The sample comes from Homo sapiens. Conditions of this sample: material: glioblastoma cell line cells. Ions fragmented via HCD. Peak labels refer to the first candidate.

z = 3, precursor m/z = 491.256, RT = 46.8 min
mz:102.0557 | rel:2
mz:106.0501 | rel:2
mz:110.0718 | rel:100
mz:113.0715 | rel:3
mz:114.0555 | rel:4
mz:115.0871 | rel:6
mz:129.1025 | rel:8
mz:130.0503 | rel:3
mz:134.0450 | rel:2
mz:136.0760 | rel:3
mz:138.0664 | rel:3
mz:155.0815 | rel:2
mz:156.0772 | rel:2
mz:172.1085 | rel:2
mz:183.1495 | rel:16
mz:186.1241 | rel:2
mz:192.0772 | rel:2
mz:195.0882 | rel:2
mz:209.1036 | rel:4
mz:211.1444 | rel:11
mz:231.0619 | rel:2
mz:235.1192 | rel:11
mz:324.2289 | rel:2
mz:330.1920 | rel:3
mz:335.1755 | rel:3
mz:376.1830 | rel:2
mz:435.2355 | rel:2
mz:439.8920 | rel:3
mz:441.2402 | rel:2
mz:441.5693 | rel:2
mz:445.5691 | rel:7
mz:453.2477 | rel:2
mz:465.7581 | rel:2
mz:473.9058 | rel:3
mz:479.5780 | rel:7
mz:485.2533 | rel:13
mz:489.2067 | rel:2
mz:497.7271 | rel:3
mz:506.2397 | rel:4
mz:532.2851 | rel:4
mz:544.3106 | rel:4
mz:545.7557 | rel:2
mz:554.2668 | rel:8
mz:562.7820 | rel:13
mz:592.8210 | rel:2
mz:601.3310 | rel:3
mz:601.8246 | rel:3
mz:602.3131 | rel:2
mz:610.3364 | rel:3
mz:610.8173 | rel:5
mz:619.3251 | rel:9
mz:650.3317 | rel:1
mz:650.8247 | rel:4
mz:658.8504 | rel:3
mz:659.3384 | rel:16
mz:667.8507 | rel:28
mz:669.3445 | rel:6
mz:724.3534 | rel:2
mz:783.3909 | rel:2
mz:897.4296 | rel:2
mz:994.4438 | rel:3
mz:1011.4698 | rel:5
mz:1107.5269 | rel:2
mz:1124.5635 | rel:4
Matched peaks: 110.0718 imm. H | 667.8507 y11^2 | 183.1495 int(PI-CO) | 659.3384 y11-NH3^2 | 485.2533 precursor-H2O^3 | 562.7820 y9^2 | 211.1444 int(PI) | 235.1192 b2 | 619.3251 y10^2 | 554.2668 y9-NH3^2 | 445.5691 y11^3 | 669.3445 y5 | 1011.4698 y8 | 610.8173 y10-NH3^2 | 532.2851 y4 | 1124.5635 y9 | 506.2397 y8^2 | 330.1920 b3-H2O | 994.4438 y8-NH3 | 335.1755 y5^2 | 497.7271 y8-NH3^2 | 658.8504 y11-H2O^2 | 897.4296 y7 | 783.3909 y6 | 1107.5269 y9-NH3 | 376.1830 y3 | 324.2289 int(PIL) | 134.0450 y1 | 231.0619 y2-NH3
Best hit: HPILNNNHRKND, firm
Modified residues: none
Formula: C61H98N24O19
Explained intensity: 75%
Protein match: Ceramide synthase 2 (CERS2, Q96G23)
Protein positions: 369-380
Neutral mass: 1470.746 Da